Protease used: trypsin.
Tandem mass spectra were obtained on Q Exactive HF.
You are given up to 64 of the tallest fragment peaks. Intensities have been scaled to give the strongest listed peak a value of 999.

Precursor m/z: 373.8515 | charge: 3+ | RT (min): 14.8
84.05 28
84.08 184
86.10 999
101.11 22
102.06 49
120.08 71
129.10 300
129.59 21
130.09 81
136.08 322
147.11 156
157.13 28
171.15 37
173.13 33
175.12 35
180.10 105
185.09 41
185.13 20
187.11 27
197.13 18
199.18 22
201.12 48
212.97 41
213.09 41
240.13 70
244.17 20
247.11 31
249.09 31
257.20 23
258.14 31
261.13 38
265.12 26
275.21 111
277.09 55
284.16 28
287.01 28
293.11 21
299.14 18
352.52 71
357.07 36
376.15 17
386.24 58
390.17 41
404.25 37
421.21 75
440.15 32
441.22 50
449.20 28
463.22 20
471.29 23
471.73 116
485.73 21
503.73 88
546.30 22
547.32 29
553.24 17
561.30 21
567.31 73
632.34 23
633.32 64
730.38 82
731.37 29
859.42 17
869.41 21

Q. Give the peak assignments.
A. y1 = 147.11 | y2 = 275.21 | y3 = 404.25 | y4 = 567.31 | y4++ = 284.16 | y5 = 730.38 | y6 = 859.42 | y7++ = 503.73 | b2 = 261.13 | b3 = 390.17 | b4 = 553.24 | y1-H2O = 129.10 | y1-NH3 = 130.09 | y2-H2O = 257.20 | y2-NH3++ = 129.59 | y3-H2O = 386.24 | y6-H2O++ = 421.21 | y7-CH4SO++ = 471.73 | b2-CH4SO = 197.13 | prec-CH4SO+++ = 352.52 | int EK-H2O = 240.13 | int M(+15.99)E-CO = 249.09 | int EK = 258.14 | int EY-CO = 265.12 | int M(+15.99)E = 277.09 | int EY = 293.11 | int M(+15.99)EY = 440.15 | imm(E-H2O) = 84.05 | imm(K-NH3) = 84.08 | imm(L/I) = 86.10 | imm(K) = 101.11 | imm(E) = 102.06 | imm(Y) = 136.08

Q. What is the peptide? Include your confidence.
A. IM(+15.99)EYYEKK, probability 99%

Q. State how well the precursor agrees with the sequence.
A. The error is +0.8 ppm, given a calculated m/z of 373.8512.

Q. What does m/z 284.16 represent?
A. The ion y4++ accounts for m/z 284.16: the last 4 residues (YEKK), charge 2+.

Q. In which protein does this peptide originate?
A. V-type proton ATPase subunit E 1 (ATP6V1E1, P11019), residues 53 to 60 (not unique: other genes encoding it, 1).